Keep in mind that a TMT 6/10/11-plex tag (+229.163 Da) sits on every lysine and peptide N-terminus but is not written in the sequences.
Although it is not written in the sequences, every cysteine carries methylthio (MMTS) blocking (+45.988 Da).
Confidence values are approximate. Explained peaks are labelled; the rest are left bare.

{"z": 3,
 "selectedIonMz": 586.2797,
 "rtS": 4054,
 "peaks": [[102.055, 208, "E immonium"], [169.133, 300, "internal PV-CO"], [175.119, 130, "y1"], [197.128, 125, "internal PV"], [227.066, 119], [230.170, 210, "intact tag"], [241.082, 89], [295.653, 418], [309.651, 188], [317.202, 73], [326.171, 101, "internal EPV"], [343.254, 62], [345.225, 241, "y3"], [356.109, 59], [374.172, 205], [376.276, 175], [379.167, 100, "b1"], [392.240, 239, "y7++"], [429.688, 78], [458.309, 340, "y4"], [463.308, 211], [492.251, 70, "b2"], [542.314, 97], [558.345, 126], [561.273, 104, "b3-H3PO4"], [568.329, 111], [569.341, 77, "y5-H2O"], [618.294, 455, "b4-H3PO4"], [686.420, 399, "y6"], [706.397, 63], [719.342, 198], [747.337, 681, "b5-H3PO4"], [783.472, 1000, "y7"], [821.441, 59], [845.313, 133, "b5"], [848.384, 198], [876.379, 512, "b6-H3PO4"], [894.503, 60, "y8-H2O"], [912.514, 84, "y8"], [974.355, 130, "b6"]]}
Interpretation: CLS(ph)GEEPVELGLR, 0.99
Modifications: phosphorylation on S3
Formula: C68[13C]4H123N17[15N]O26PS2
Theoretical neutral mass: 1755.8139 Da
Precursor mass error: +1.9 ppm
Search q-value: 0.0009
Protein match: Obscurin (Obscn, A2AAJ9)
Position in protein: 8326-8338
Organism: Mus musculus
Residues the ladder does not order: S3-E5, V8-E9, G11-L12

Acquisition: Sample origin: Mus musculus. The sample: strain: C57BL/6J; material: quadriceps muscle; extract: TiO2 phosphopeptide enrichment (acetyl-lysine flow-through); sex: male; mixed groups: young, aged, aged + Corylin, pooled reference. Proteins were proteolysed with trypsin. Run on Orbitrap Fusion Lumos.